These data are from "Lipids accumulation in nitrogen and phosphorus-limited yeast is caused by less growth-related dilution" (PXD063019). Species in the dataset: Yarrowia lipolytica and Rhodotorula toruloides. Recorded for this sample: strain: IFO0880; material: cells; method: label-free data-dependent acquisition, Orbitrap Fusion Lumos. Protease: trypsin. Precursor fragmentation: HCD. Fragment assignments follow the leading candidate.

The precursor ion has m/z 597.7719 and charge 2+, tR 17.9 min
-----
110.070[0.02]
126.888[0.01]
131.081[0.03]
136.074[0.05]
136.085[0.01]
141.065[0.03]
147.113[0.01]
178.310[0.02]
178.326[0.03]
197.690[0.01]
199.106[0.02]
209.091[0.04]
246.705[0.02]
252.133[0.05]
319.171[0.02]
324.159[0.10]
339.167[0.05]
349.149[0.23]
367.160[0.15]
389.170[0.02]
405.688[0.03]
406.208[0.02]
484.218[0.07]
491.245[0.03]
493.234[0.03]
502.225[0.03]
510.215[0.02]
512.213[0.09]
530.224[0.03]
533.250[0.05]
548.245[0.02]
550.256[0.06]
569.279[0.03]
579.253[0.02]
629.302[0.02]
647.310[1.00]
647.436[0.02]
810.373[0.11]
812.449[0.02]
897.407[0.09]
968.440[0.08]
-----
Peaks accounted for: Imm-Y = 136.074, a2 = 199.106, b2-H2O = 209.091, y3 = 319.171, y7++ = 324.159, b4-H2O = 367.160, y8++ = 405.688, y5 = 493.234, b5-H2O = 530.224, y11++ = 533.250, y6 = 550.256, y7-H2O = 629.302, y7 = 647.310, y8 = 810.373, y9 = 897.407, y10 = 968.440
Peptide matches:
- EPASYPGSSGSR (prob. 99%)
PTMs: none
Calculated monoisotopic mass: 1193.5313 Da
Backbone bonds with an ion: 8 of 11